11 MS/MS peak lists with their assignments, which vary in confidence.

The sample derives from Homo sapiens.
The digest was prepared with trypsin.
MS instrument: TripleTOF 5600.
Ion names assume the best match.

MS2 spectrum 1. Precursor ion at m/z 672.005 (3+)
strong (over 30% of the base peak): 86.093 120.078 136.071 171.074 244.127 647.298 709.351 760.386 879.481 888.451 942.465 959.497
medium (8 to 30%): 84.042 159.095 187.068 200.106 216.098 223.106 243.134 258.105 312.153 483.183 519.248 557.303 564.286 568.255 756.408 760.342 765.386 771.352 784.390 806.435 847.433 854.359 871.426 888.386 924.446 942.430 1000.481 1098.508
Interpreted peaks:
- y2-NH3, 244.127
- b3, 258.105
- b5-H2O, 483.183
- y4, 519.248
- y5, 647.298
- b7-H2O, 709.351
- y6, 760.386
- y14-NH3^2, 806.435
- y7-NH3, 871.426
- y7, 888.451
- b9-H2O, 924.446
- b9, 942.465
- y8, 959.497
Peptide: GEAQDLLSQIAQLQEENK, probability 90%
Formula: C84H140N24O33
Calculated mass: 2013.0015 Da
Bonds covered: 7 of 17
Protein's organism: Homo sapiens

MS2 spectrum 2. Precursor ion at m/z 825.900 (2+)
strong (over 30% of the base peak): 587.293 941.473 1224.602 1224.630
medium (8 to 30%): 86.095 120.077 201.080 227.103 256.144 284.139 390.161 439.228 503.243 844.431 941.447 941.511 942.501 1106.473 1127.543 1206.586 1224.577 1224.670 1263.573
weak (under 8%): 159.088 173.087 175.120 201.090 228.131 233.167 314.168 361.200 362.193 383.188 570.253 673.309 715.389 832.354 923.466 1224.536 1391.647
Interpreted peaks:
- imm(L/I), 86.095
- y1, 175.120
- a2, 233.167
- y2, 361.200
- y4, 587.293
- y8, 1106.473
Peptide: FLQGVFQEDPEWR, probability 90%
Formula: C77H107N19O22
Calculated mass: 1649.7838 Da
Bonds covered: 4 of 12
Protein's organism: Homo sapiens

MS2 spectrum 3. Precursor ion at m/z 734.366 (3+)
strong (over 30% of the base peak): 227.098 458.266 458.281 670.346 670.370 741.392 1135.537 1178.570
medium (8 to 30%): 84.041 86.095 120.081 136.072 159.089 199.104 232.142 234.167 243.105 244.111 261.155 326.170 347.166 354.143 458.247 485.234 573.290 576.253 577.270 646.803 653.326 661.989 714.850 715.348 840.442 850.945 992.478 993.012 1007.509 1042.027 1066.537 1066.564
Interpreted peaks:
- imm(L/I), 86.095
- imm(Y), 136.072
- imm(W), 159.089
- PEV internal, 326.170
- y4, 458.266
- y5, 573.290
- y6-NH3, 653.326
- y6, 670.346
- y7, 741.392
- y8, 840.442
- y10, 1066.564
- b10, 1135.537
Peptide: ATGYLELSNWPEVAPDPSVR, probability 90%
Formula: C99H149N25O32
Calculated mass: 2200.0800 Da
Bonds covered: 6 of 19
Protein's organism: Homo sapiens

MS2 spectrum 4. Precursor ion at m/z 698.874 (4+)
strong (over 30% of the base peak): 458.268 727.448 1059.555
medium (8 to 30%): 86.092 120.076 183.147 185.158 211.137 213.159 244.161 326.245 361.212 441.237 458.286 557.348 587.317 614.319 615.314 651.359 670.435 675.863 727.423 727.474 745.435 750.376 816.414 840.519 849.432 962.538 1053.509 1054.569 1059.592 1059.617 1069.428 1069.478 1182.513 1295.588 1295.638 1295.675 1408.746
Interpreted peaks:
- y3, 361.212
- y4-NH3, 441.237
- y4, 458.268
- y5, 557.348
- b6-H2O, 614.319
- b6-NH3, 615.314
- y6, 670.435
- b7-H2O, 727.423
- y7, 727.448
- b7, 745.435
- y8, 840.519
Peptide: FGLNTVLTTDNSDLFINSIGIVPSVR, probability 90%
Formula: C125H202N32O40
Calculated mass: 2791.4756 Da
Bonds covered: 7 of 25
Protein's organism: Homo sapiens

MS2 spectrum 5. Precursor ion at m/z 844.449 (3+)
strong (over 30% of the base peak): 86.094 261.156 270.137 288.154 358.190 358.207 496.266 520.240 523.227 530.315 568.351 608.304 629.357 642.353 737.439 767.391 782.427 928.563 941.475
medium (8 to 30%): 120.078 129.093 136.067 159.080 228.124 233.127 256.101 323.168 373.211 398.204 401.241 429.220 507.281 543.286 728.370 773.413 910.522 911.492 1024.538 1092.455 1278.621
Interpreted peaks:
- imm(L/I), 86.094
- y2, 261.156
- b3, 288.154
- y3, 358.207
- b4, 401.241
- y5, 568.351
- b7-H2O, 642.353
- y7, 782.427
- y9, 1024.538
Peptide: TSVLSTALPYFDLVNQDVPIPNK, probability 90%
Formula: C116H183N27O36
Calculated mass: 2530.3319 Da
Bonds covered: 7 of 22
Protein's organism: Homo sapiens

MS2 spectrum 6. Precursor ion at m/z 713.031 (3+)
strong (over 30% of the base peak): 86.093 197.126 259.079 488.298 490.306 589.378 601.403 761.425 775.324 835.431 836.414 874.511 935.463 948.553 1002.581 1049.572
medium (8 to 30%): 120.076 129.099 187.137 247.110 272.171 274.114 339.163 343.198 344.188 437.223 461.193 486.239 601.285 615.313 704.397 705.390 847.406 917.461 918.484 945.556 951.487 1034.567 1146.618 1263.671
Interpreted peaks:
- y3^2, 197.126
- QIT internal, 343.198
- y6-NH3^2, 344.188
- y4, 490.306
- y5, 589.378
- y6, 704.397
- y7, 835.431
- y9, 1049.572
Peptide: VTPEEYAGQITLMDVPVFK, probability 90%
Formula: C98H153N21O30S
Calculated mass: 2136.0813 Da
Bonds covered: 6 of 18
Protein's organism: Homo sapiens

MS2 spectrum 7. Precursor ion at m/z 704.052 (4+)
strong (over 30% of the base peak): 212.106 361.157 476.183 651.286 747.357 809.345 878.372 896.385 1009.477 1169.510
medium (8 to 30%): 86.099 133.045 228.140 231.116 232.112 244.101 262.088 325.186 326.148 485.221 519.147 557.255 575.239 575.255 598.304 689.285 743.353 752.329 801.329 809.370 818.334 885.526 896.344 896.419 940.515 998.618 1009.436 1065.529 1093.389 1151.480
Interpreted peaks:
- imm(L/I), 86.099
- imm(C(cam)), 133.045
- NP internal, 212.106
- b2, 262.088
- y5^2, 326.148
- b3, 361.157
- b4, 476.183
- PNIC(cam) internal, 485.221
- b5, 575.255
- PNIC(cam)L internal, 598.304
- y5, 651.286
- b6, 689.285
- y13^2, 747.357
- y6, 752.329
- b7-NH3, 801.329
- y7, 809.345
- b7, 818.334
- y8-H2O, 878.372
- y8, 896.385
- y9, 1009.477
- b9, 1093.389
- y10-H2O, 1151.480
- y10, 1169.510
Peptide: TC(cam)VDVNEC(cam)DLNPNIC(cam)LSGTC(cam)ENTK, probability 99%
Formula: C110H181N33O45S4
Calculated mass: 2812.1772 Da
Bonds covered: 14 of 23
Protein's organism: Homo sapiens

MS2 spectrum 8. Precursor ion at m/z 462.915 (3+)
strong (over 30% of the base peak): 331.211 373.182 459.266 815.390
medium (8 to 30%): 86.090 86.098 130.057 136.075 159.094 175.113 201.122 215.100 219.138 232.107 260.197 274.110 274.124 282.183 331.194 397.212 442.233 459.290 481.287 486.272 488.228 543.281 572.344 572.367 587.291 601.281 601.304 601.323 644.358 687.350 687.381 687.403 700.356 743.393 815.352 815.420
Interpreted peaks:
- imm(L/I), 86.098
- DV internal, 215.100
- b2, 274.124
- y3, 331.211
- y4-NH3, 442.233
- y4, 459.266
- b4, 486.272
- y5, 572.344
- b5, 601.304
- y6, 687.381
- b6, 700.356
- b7, 815.390
Peptide: IC(cam)VLDVDLQGVR, probability 99%
Formula: C59H103N17O19S
Calculated mass: 1385.7337 Da
Bonds covered: 7 of 11
Protein's organism: Homo sapiens

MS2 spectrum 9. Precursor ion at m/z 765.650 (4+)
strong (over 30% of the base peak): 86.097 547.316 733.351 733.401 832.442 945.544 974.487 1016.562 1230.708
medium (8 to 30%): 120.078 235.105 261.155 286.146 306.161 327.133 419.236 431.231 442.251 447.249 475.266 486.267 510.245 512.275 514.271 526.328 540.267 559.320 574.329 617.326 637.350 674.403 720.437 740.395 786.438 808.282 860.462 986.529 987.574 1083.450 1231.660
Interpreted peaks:
- imm(L/I), 86.097
- imm(F), 120.078
- b2, 235.105
- y2, 306.161
- y3, 419.236
- b4, 447.249
- b5-H2O, 486.267
- y6, 832.442
- y7, 945.544
- b10, 974.487
- y8, 1016.562
- y10, 1230.708
Peptide: FSLVGIGGQDLNDGNQTLTLALVWQLMR, probability 90%
Formula: C136H219N37O41S
Calculated mass: 3058.5910 Da
Bonds covered: 9 of 27
Protein's organism: Homo sapiens

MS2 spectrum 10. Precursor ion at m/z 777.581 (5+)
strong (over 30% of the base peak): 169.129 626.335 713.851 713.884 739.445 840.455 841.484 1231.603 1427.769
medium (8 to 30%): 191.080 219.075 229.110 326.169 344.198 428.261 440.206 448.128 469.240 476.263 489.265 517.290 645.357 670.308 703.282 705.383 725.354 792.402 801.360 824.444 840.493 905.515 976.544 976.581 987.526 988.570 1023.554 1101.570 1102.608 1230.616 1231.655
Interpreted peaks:
- a2, 191.080
- b2, 219.075
- PVE internal, 326.169
- b4-H2O, 448.128
- y5, 489.265
- y6, 626.335
- y13^2, 713.884
- y8, 840.455
- y9, 987.526
- y10, 1101.570
- y11, 1230.616
Peptide: SMSC(cam)PSTGLTEDILTHIGNVASSVPVENFTIHGGLSR, probability 60%

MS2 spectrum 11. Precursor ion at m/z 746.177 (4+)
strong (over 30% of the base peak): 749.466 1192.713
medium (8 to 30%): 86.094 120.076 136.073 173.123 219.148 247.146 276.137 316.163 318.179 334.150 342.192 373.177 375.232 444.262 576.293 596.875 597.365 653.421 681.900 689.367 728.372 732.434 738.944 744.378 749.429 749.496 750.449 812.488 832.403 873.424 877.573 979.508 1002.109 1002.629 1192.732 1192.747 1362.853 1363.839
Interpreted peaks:
- imm(L/I), 86.094
- a2, 219.148
- b2, 247.146
- b3-H2O, 316.163
- FLG internal, 318.179
- y7^2, 375.232
- PFAK internal, 444.262
- b5, 576.293
- y11^2, 596.875
- y7-NH3, 732.434
- y7, 749.466
- y8, 877.573
- y19^2, 1002.109
- y11, 1192.713
Peptide: FVSLEGFAQPVAIFLGIPFAKPPLGPLR, probability 60%